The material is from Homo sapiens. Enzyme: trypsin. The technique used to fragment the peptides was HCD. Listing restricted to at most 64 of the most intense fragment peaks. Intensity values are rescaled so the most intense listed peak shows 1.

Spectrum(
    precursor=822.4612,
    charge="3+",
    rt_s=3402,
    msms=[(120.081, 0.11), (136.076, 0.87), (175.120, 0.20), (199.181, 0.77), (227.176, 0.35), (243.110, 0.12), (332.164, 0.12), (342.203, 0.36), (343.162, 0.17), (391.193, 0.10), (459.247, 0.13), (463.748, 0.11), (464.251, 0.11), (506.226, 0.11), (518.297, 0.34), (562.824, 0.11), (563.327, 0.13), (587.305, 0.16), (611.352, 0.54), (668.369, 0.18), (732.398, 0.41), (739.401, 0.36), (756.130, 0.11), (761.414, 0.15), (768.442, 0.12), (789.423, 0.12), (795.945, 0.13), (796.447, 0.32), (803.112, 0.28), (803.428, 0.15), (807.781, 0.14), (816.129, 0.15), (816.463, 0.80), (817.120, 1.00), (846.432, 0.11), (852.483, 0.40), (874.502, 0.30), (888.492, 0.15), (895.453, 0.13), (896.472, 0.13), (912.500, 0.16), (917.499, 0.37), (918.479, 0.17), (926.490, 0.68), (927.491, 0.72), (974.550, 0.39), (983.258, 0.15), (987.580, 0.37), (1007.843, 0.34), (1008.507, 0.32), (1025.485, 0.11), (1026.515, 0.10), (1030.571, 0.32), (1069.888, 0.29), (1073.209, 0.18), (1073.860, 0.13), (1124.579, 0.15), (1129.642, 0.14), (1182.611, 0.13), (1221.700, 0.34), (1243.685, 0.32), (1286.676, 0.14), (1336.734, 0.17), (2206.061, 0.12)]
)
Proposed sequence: RVLSGEFQIVNPHLLKDLTER as its M+1 isotope
P(correct): 0.90
PTMs: none
Calculated mass: 2463.3598 Da
Explained intensity: 38%
From protein: Ribonucleoside-diphosphate reductase large subunit (RRM1, P23921)
Location: 628-648
Taxon: Homo sapiens
Peak identities:
175.120 y1
518.297 y4
761.414 y6
874.502 y7
987.580 y8
562.824 y9^2
1221.700 y10
611.352 y10^2
668.369 y11^2
789.423 b7
917.499 b8
459.247 b8^2
1030.571 b9
1129.642 b10
1243.685 b11
739.401 b13^2
795.945 b14^2
852.483 b15^2
120.081 b2-NH3^2
816.129 parent-H2O^3
816.463 parent-NH3^3
563.327 y9^2 isotope
796.447 b14^2 isotope